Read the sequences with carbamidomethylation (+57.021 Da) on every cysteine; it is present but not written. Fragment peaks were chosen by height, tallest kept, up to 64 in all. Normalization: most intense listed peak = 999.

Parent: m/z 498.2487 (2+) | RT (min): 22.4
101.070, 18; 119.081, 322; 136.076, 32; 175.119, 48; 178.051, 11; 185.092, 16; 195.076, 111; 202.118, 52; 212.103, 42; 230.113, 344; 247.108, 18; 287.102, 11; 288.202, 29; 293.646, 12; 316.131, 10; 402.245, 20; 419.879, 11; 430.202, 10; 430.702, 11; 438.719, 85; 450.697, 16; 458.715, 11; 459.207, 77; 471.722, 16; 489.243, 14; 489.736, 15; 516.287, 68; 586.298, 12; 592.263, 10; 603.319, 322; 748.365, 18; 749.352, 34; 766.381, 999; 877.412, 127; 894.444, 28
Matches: {"TQYSNNIR": "99%"}
Chemical formula: C41H66N14O15 | Explained intensity: 78% | Protein match: Ubiquitin-like modifier-activating enzyme 1 (UBA1, P22314) | Protein positions: 716-723 | Observed mass: 994.483 Da
Fragment annotation: 766.381 y6, 230.113 b2, 603.319 y5, 877.412 y7-NH3, 438.719 y7-H2O²⁺, 516.287 y4, 202.118 a2, 175.119 y1, 212.103 b2-H2O, 749.352 y6-NH3, 136.076 imm Y, 288.202 y2, 894.444 y7, 402.245 y3, 101.070 imm Q, 748.365 y6-H2O, 489.736 parent-NH3²⁺, 489.243 parent-H2O²⁺, 293.646 y5-NH3²⁺, 586.298 y5-NH3

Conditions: Organism(s): Homo sapiens. Fragmentation mode: HCD.